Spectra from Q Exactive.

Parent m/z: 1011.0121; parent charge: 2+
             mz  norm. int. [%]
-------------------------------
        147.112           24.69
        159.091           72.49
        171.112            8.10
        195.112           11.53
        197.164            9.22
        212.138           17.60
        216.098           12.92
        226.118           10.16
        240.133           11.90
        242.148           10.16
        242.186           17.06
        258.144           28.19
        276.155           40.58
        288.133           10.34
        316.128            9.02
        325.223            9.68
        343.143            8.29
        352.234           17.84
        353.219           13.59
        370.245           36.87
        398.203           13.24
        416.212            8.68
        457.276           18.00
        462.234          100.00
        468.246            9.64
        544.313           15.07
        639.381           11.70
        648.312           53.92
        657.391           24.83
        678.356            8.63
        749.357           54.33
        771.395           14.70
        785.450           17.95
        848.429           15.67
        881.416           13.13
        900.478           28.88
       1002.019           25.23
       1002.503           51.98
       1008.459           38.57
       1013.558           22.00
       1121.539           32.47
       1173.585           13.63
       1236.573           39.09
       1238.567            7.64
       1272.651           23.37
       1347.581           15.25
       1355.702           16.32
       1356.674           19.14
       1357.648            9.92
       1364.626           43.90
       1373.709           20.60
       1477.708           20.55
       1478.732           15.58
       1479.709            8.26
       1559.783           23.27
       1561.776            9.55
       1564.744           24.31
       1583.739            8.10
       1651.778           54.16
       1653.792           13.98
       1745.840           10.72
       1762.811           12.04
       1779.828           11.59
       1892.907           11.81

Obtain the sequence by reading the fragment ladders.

The precursor sits at m/z 1011.0121 with charge 2+, so the neutral mass is 2020.010 Da.

Reading from the C-terminal end, the y series starts at water plus a proton (19.018):
y1 147.112: +128.094 = K
y2 276.155: +129.043 = E
y3 462.234: +186.079 = W
y4 648.312: +186.078 = W
y5 749.357: +101.045 = T
y6 848.429: +99.072 = V
y7 1008.459: +160.030 = C(+57.02)
y8 1121.539: +113.080 = L/I
y9 1236.573: +115.034 = D
y10 1364.626: +128.053 = Q
y11 1477.708: +113.082 = L/I
y12 1564.744: +87.036 = S
y13 1651.778: +87.034 = S
y14 1779.828: +128.050 = Q
y15 1892.907: +113.079 = L/I
From the final y ion to the full peptide (MH+): 128.11 = K

b ladder as read from the N-terminus, with a proton (1.007) as the base:
b2 242.186: +241.179 = tentatively K + L/I, order unknown
b3 370.245: +128.059 = Q
b4 457.276: +87.031 = S
b5 544.313: +87.037 = S
b6 657.391: +113.078 = L/I
b7 785.450: +128.059 = Q
b8 900.478: +115.028 = D
b9 1013.558: +113.080 = L/I
b10 1173.585: +160.027 = C(+57.02)
b11 1272.651: +99.066 = V
b12 1373.709: +101.058 = T
b13 1559.783: +186.074 = W
Step from the last b ion to MH+ less water: 443.22 = residues not identified by this step

The matched sequence, KLQSSIQDLC[Carbamidomethyl]VTWWEK, has a theoretical mass of 2020.009 Da. Caveat: nothing in these steps tells L from I.

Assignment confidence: 0.99
Ions assigned: y1 +K 147.112 | y2 +E 276.155 | y3 +W 462.234 | y4 +W 648.312 | y5 +T 749.357 | y6 +V 848.429 | y7 +C[Carbamidomethyl] 1008.459 | y8 +L 1121.539 | y9 +D 1236.573 | y10 +Q 1364.626 | y11 +I 1477.708 | y12 +S 1564.744 | y13 +S 1651.778 | y14 +Q 1779.828 | y15 +L 1892.907 | b2 +KL 242.186 | b3 +Q 370.245 | b4 +S 457.276 | b5 +S 544.313 | b6 +I 657.391 | b7 +Q 785.450 | b8 +D 900.478 | b9 +L 1013.558 | b10 +C[Carbamidomethyl] 1173.585 | b11 +V 1272.651 | b12 +T 1373.709 | b13 +W 1559.783 | y2-H2O 258.144 | y14-NH3 1762.811 | y14-H2O 2+ 881.416 | b3-H2O 352.234 | b3-NH3 353.219 | b6-H2O 639.381 | b12-H2O 1355.702 | b12-NH3 1356.674 | b12-H2O 2+ 678.356 | b13-H2O 2+ 771.395 | precursor-NH3 2+ 1002.503 | int. QS 216.098 | int. LQ 242.148 | int. TW 288.133 | int. WE 316.128 | int. LQSS 416.212 | W immonium 159.091 | y11 M+1 1478.732